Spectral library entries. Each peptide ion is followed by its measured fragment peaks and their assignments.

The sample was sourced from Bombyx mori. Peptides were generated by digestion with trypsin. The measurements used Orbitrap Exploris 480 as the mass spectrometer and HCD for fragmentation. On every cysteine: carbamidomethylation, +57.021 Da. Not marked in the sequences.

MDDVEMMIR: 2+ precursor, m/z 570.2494
120.081 37
129.066 3
129.103 15
130.050 6
130.087 6
131.082 6
136.076 100
147.113 10
158.093 3 y1-NH3
159.077 8
175.120 27 y1
183.150 7
187.109 4
191.046 3
197.128 4
199.072 3
201.070 4
201.124 8
209.056 22
211.144 7
215.139 4
219.080 5 a2
229.119 6
233.165 11
240.098 4
241.082 5
243.109 4
246.181 4
247.076 5 b2
248.161 4
249.161 7
274.188 6
276.168 3
294.182 9
299.140 6
307.144 7
322.141 16
355.126 3
357.176 4
362.103 8 b3
377.216 8
426.669 3
427.178 3
444.284 7
471.217 3
524.284 11
550.286 9 y4
602.363 7
603.368 7
637.370 10
647.355 3
654.421 24
679.329 15 y5
703.412 10
704.416 13
752.396 11
778.396 8 y6
817.489 11
863.434 4
878.417 7
880.456 6
893.425 13 y7
930.584 4
1008.451 13 y8
Conf.: confident, 99%